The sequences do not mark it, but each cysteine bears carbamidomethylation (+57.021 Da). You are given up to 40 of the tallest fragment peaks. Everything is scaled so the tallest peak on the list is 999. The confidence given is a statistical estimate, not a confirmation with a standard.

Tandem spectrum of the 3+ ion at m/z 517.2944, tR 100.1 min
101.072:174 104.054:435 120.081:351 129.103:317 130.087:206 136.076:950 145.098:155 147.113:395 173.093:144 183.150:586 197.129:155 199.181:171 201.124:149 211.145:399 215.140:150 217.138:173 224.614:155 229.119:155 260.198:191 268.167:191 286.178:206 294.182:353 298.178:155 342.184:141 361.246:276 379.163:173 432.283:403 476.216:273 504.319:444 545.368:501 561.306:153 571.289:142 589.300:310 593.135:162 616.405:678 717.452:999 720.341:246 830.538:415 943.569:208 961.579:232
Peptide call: AGYSPIMLTALATLK [almost certain]
Modified residues: none | Formula: C71H120N16O20S | Calculated monoisotopic mass: 1548.8586 Da | Bonds covered: 11 of 14 | Species: Homo sapiens | Order not shown by the fragments: A1-S4
Ion assignments:
101.072 174 a(2)
104.054 435 immonium M
120.081 351 ?
129.103 317 y(1)-H2O
130.087 206 y(1)-NH3
136.076 950 immonium Y
145.098 155 internal TA-CO
147.113 395 y(1)
173.093 144 internal TA
183.150 586 internal PI-CO
197.129 155 internal LT-H2O
199.181 171 ?
201.124 149 ?
211.145 399 internal PI
215.140 150 internal LT
217.138 173 ?
224.614 155 ?
229.119 155 ?
260.198 191 y(2)
268.167 191 internal LTA-H2O
286.178 206 internal LTA
294.182 353 ?
298.178 155 internal SPI
342.184 141 internal PIM
361.246 276 y(3)
379.163 173 b(4)
432.283 403 y(4)
476.216 273 b(5)
504.319 444 ?
545.368 501 y(5)
561.306 153 a(6)
571.289 142 b(6)-H2O
589.300 310 b(6)
593.135 162 ?
616.405 678 y(6)
717.452 999 y(7)
720.341 246 b(7)
830.538 415 y(8)
943.569 208 y(9)-H2O
961.579 232 y(9)

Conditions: Source species: Homo sapiens. Protease for the digest: trypsin. How were the ions fragmented? By HCD.